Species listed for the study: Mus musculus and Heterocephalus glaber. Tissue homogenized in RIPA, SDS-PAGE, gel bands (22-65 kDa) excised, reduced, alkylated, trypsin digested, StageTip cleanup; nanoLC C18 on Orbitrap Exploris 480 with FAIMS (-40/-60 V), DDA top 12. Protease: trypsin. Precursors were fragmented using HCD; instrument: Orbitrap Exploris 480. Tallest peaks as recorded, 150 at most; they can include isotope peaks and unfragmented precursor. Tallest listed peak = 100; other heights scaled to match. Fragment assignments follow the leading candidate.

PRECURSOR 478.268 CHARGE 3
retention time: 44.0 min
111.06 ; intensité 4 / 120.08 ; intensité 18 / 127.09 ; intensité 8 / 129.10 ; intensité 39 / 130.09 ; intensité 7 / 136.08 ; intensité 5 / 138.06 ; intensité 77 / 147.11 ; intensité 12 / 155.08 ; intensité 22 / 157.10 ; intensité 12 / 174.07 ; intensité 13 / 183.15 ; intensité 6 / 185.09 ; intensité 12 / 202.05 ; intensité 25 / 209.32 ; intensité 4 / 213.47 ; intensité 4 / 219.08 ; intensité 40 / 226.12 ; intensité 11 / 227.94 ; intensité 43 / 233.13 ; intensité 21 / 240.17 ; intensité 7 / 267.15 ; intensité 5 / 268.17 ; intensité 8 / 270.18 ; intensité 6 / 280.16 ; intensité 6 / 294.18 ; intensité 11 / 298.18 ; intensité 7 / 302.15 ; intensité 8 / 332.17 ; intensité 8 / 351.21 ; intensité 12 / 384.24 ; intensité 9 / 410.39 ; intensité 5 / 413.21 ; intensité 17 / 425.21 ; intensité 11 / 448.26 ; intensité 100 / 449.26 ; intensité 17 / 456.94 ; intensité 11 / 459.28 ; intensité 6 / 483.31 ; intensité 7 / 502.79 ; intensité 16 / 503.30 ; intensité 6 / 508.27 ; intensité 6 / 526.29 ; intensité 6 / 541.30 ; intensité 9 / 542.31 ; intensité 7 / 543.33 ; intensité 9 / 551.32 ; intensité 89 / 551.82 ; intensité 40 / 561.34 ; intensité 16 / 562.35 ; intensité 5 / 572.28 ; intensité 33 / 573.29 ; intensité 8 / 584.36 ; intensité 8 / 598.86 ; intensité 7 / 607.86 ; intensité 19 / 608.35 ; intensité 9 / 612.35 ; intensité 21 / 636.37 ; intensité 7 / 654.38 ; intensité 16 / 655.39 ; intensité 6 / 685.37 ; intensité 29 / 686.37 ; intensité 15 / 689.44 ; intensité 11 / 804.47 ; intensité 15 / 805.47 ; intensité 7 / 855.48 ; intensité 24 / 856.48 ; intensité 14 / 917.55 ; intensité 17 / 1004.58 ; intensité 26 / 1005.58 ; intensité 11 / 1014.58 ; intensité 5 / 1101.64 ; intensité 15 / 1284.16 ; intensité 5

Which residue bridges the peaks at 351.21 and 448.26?
That is a gap of 97.05, so it matches proline (P) (residue mass 97.05).

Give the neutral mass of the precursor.
Taking the proton mass 1.00728 off the m/z and then multiplying by 3 gives 1431.782 Da.

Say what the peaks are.
y1: 147.11
y2: 294.18
y3: 351.21
y4: 448.26
y5: 561.34
y6: 689.44
y7: 804.47
y8: 917.55
y8++: 459.28
y9: 1004.58
y9++: 502.79
y10: 1101.64
y10++: 551.32
y11++: 607.86
b2: 219.08
b3: 332.17
y1-H2O: 129.10
y1-NH3: 130.09
y10-H2O++: 542.31
y11-H2O++: 598.86
b2-CH4SO: 155.08
b3-CH4SO: 268.17
p-CH4SO+++: 456.94
PS-CO internal: 157.10
PS internal: 185.09
LPS-H2O internal: 280.16
LPS internal: 298.18
PGF internal: 302.15
PSLD internal: 413.21
PSLDK internal: 541.30
PSLDKL internal: 654.38
imm F: 120.08
y4 M+1: 449.26
y9++ M+1: 503.30
y10++ M+1: 551.82
PSLDKL internal M+1: 655.39
y7 M+1: 805.47
y9 M+1: 1005.58

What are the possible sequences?
AM(ox)LPSLDKLPGFK (very strong)

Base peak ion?
m/z 448.26, ion y4, the last 4 residues (PGFK), charge 1+.